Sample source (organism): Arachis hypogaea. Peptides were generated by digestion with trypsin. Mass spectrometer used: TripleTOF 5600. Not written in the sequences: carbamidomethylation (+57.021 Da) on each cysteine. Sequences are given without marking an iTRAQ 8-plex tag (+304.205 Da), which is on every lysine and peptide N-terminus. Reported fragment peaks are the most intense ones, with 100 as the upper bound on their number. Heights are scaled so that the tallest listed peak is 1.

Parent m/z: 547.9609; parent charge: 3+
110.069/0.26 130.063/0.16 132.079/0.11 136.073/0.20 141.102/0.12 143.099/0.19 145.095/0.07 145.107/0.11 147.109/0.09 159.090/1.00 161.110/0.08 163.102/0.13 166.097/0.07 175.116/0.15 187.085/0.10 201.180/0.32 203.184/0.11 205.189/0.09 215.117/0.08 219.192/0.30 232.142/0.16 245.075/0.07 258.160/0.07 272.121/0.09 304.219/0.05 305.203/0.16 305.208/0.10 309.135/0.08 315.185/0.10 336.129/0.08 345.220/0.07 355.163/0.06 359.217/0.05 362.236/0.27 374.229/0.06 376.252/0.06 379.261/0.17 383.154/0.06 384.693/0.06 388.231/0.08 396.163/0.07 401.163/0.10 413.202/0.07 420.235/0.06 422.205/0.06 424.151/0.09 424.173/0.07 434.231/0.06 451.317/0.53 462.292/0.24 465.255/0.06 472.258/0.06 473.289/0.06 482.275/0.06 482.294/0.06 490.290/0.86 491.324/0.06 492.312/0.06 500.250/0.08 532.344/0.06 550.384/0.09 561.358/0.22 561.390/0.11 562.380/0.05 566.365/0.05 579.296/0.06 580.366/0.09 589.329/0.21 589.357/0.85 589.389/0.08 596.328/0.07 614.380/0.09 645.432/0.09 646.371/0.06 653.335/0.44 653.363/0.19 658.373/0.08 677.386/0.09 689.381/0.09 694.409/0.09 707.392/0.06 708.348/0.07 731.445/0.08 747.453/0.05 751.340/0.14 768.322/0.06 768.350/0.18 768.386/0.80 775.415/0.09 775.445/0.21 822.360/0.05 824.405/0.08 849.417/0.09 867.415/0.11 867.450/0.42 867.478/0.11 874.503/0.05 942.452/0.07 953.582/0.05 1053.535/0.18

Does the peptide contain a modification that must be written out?
Yes. Modification entry: deamidation on N6.

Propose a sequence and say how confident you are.
GQVWVN(deam)GNHIGR, probability 0.85; else something unlisted, probability 0.15

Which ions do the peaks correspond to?
* 110.07 = imm H
* 159.09 = imm W
* 175.12 = y1
* 215.12 = y2-NH3
* 232.14 = y2
* 345.22 = y3
* 362.24 = b1
* 384.69 = y7 2+
* 434.23 = y8 2+
* 462.29 = a2
* 465.26 = y4-NH3
* 482.28 = y4
* 490.29 = b2
* 500.25 = int VWVN(deam)
* 561.36 = a3
* 579.30 = y5-NH3
* 589.36 = b3
* 596.33 = y5
* 653.34 = y6
* 747.45 = a4
* 751.34 = y7-NH3
* 768.39 = y7
* 775.45 = b4
* 867.45 = y8
* 874.50 = b5
* 1053.54 = y9

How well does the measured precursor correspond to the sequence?
That is an error of -4.9 ppm, since the calculated m/z is 547.9636.

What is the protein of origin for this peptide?
Beta-galactosidase (Ahy_B03g068786, A0A445AAT1), residues 782 to 793.